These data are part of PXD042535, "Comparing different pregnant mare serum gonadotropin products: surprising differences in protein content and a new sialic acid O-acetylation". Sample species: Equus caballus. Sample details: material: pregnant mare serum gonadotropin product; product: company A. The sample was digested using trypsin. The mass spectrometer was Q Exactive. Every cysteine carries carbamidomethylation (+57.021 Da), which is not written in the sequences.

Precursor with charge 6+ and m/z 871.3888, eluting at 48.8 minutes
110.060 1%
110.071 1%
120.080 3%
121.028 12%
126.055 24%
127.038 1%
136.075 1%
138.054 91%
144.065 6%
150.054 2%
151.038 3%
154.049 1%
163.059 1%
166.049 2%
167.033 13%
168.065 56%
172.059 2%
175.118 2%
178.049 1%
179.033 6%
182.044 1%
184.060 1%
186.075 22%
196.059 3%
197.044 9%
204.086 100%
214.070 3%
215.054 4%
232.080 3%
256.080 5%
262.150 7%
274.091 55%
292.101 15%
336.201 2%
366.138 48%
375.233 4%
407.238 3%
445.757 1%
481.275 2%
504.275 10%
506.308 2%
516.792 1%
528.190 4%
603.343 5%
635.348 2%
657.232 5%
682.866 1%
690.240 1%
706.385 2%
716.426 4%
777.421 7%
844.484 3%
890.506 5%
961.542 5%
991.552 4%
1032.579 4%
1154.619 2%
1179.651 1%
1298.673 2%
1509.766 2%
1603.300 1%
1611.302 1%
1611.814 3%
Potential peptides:
1. VVHAVEAALAAFNAQNN(HexNAc4Hex5NeuAc2)GSYFQLVEISR, highly likely, 90%
Chemical formula: C219H344N44O102 | Monoisotopic mass: 5222.3084 Da | Share of listed intensity explained: 83% | Bond coverage: 21 of 27 | Taxon: Equus caballus | Residues whose order the peaks leave open: V1-H3, N13-A14, Q15-N17, G18-S19
Labelled peaks: 175.118 -> y1; 262.150 -> y2; 375.233 -> y3; 504.275 -> y4; 603.343 -> y5; 716.426 -> y6; 844.484 -> y7; 991.552 -> y8; 1154.619 -> y9; 1298.673 -> y11; 336.201 -> b3; 407.238 -> b4; 506.308 -> b5; 635.348 -> b6; 706.385 -> b7; 777.421 -> b8; 890.506 -> b9; 445.757 -> b9(2+); 961.542 -> b10; 481.275 -> b10(2+); 1032.579 -> b11; 516.792 -> b11(2+); 1179.651 -> b12; 682.866 -> b14(2+); 138.054 -> HexNAc fragment oxonium; 144.065 -> HexNAc fragment oxonium; 168.065 -> HexNAc-2H2O oxonium; 186.075 -> HexNAc-H2O oxonium; 204.086 -> HexNAc oxonium; 274.091 -> NeuAc-H2O oxonium; 292.101 -> NeuAc oxonium; 366.138 -> HexHexNAc oxonium; 528.190 -> Hex2HexNAc oxonium; 657.232 -> HexHexNAcNeuAc oxonium; 1509.766 -> Y0(2+); 1611.302 -> Y1(2+); 110.071 -> immonium H; 120.080 -> immonium F; 136.075 -> immonium Y; 1611.814 -> Y1(2+)+i